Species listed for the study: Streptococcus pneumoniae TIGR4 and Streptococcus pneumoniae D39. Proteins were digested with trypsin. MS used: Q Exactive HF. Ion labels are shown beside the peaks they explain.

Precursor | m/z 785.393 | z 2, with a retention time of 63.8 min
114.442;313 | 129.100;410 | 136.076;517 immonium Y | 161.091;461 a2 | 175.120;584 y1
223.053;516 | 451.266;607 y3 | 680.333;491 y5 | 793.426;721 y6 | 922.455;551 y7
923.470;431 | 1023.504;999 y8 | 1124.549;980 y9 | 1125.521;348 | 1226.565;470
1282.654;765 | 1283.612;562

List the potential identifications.
STVGTTTEINDYLR
Est. probability: 99%
Other candidates: none in contention

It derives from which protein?
UvrABC system protein A (uvrA, P63384, Streptococcus pneumoniae), residues 97 to 110.

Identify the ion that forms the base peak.
The signal at m/z 1023.504 is annotated y8: the last 8 residues (TEINDYLR), charge 1+.